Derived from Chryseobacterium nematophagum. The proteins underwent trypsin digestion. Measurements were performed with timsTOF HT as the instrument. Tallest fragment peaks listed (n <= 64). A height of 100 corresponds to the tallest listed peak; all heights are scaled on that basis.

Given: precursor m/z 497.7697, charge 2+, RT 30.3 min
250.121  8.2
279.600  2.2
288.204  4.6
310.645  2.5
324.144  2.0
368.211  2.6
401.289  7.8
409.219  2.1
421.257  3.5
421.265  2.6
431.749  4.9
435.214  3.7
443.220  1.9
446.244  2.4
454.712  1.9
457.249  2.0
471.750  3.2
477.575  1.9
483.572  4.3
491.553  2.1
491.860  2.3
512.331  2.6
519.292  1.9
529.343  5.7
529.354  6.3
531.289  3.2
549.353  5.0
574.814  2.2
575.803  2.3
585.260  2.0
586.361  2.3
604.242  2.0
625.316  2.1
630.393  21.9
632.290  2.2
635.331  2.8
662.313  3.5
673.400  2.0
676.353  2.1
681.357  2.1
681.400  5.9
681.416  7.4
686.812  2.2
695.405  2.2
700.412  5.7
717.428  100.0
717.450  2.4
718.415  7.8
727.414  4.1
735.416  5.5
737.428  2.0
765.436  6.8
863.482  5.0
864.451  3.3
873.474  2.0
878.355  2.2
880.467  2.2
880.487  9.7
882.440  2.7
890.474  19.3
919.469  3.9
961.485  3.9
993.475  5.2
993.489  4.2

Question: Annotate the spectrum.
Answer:
  288.204 y2 +LR
  401.289 y3 +L
  529.343 y4 +Q
  630.393 y5 +T
  717.428 y6 +S
  880.487 y7 +Y
  700.412 y6-NH3
  431.749 y7-H2O++
  250.121 a2

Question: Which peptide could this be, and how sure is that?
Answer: NYSTQLLR (prob. 99%)

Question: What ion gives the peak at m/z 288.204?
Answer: m/z 288.204 is identified as y2, representing the last 2 residues (LR), charge 1+.

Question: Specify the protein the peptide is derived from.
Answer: Dipeptidyl-peptidase (D1631_02790, A0A3M7TD27), residues 386 to 393 (not unique: other genes encoding it, 1).

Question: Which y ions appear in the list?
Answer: y2, y3, y4, y5, y6 and y7.

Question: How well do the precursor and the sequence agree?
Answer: We calculate m/z 497.7694, so the error is +0.5 ppm.